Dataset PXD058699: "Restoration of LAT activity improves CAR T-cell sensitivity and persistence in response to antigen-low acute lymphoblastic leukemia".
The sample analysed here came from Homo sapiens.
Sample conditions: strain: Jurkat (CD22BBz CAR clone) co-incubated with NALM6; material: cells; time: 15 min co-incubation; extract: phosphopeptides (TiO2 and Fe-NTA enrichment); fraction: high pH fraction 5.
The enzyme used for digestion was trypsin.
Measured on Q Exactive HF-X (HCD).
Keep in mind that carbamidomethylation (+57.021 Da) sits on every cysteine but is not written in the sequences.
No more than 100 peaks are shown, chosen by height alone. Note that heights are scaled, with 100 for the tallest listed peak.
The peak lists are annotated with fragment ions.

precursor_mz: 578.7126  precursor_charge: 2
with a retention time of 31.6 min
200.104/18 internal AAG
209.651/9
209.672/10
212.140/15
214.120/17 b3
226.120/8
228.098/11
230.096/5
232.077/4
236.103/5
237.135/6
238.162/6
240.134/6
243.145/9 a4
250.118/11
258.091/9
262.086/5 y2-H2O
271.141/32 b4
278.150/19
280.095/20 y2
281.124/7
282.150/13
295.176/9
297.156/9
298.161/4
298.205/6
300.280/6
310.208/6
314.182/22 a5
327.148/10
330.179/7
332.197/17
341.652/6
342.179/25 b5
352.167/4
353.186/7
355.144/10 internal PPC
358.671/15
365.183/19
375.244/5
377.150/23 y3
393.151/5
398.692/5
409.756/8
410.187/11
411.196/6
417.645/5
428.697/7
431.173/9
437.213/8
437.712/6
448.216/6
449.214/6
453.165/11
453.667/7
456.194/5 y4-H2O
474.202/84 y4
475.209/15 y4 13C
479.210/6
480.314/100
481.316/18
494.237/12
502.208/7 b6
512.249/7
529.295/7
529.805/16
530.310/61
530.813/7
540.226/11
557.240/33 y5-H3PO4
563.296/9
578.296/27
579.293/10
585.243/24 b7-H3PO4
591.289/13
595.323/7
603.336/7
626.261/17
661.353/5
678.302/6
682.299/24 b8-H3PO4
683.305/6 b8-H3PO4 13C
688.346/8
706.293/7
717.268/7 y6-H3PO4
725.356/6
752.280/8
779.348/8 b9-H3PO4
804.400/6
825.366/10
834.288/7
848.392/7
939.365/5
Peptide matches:
#1 AAAGACT(ph)PPCT (prob. 99%)
Modified residues: phosphorylation on T7
Share of listed intensity explained: 33%
Backbone bonds with an ion: 7 of 10
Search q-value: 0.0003
Precursor neutral mass: 1155.411 Da